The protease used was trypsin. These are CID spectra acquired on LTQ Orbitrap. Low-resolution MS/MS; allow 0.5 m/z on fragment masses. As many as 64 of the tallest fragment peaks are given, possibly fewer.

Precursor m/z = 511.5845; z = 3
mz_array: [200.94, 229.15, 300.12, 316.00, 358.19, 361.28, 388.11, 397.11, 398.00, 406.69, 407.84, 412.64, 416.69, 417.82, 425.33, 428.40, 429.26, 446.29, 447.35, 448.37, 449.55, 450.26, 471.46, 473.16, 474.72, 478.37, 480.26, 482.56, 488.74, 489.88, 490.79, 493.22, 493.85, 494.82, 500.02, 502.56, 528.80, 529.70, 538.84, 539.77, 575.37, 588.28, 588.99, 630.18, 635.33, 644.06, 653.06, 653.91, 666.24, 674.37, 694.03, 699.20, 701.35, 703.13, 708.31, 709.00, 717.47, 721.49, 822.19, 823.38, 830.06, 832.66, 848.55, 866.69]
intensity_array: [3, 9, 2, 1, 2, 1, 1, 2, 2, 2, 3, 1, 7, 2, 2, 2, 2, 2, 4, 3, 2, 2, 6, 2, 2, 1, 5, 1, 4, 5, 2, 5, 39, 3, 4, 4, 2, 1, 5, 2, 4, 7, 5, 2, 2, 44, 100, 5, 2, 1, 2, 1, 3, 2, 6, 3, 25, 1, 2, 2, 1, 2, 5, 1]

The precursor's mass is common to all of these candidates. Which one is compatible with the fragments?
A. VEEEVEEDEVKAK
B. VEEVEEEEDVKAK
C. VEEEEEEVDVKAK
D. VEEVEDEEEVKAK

Which one? D, VEEVEDEEEVKAK. b and y ions matched to peaks: 7 for A, 8 for B, 6 for C and 13 for D.

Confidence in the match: 0.99
Annotation: b2 at 229.15; y7 2+ at 416.69; b8 2+ at 480.26; y9 2+ at 538.84; y10 2+ at 588.28; y11-H2O 2+ at 644.06; y11 2+ at 653.06; b6 at 701.35; y12 2+ at 717.47